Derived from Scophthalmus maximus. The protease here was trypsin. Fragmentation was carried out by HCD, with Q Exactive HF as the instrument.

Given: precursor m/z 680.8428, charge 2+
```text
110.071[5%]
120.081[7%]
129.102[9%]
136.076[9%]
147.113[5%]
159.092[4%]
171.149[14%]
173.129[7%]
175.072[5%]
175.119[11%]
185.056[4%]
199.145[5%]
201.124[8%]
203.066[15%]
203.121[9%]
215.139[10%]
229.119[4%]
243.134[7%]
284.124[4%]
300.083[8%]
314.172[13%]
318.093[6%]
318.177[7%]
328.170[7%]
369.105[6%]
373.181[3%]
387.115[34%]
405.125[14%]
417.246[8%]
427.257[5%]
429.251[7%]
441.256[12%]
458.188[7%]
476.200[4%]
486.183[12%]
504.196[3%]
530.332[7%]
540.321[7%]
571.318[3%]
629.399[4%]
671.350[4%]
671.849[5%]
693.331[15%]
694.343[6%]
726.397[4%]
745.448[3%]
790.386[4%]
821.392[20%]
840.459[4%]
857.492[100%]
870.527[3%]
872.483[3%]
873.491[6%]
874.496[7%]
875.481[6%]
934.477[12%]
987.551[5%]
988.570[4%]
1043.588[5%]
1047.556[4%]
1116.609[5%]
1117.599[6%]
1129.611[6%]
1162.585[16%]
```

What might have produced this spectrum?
{"DSDSVPMVLVGNK": "99%"}

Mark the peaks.
129.102 y1-H2O, 147.113 y1, 175.072 a2, 185.056 b2-H2O, 203.066 b2, 300.083 b3-H2O, 318.093 b3, 318.177 y3, 328.170 int VPM, 387.115 b4-H2O, 405.125 b4, 417.246 y4, 429.251 y8++, 441.256 int PMVL, 476.200 a5, 486.183 b5-H2O, 504.196 b5, 530.332 y5, 540.321 int PMVLV, 629.399 y6, 840.459 y8-NH3, 857.492 y8, 1043.588 y10